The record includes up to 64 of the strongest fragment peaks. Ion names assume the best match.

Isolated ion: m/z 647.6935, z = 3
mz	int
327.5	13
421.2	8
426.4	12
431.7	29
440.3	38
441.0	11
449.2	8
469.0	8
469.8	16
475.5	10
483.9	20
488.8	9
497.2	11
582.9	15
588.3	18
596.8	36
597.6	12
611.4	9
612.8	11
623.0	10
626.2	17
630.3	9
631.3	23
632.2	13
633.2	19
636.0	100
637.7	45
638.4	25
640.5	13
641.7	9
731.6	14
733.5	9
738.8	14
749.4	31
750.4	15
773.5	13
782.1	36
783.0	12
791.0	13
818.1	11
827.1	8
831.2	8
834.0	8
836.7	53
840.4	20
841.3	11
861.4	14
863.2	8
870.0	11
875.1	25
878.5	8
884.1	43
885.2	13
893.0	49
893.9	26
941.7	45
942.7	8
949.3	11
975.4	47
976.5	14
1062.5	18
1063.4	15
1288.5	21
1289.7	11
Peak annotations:
y7: 749.4
y8: 878.5
y9: 975.4
y10: 1062.5
y12: 1288.5
y16^2+: 836.7
y17^2+: 893.0
b5: 497.2
b8^2+: 440.3
b9^2+: 483.9
b12^2+: 640.5
b15^2+: 791.0
b16^2+: 840.4
b17^2+: 884.1
y16-18^2+: 827.1
b7-17: 733.5
b12-18^2+: 631.3
b15-18^2+: 782.1
b17-18^2+: 875.1
b11^2+ or y11^2+: 596.8
b8-18 or y8-17: 861.4
y9 M+1: 976.5
y10 M+1: 1063.4
y12 M+1: 1289.7
Leading candidate: RLGGLRPESPESLTSVSR, 0.99
PTMs: none; Formula: C81H141N27O28; Theoretical neutral mass: 1940.0439 Da; Explained intensity: 46%; Bond coverage: 12 of 17; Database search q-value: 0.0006; Protein match: Coiled-coil domain-containing protein 86 (CCDC86, Q9H6F5); Location: 10-27; Neutral mass: 1940.059 Da; Stretches of unproven order: G3-L5, P7-E8, L13-S15

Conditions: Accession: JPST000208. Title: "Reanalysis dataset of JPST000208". The sample was prepared from Homo sapiens. Sample details: material: cultured cells; health: colorectal cancer; mixed cell lines: SW480 (non-metastatic) and SW620 (metastatic). Proteins were subjected to digestion with trypsin. The instrument was LTQ Orbitrap Velos. MS2 resolution: low (0.5 m/z tolerance).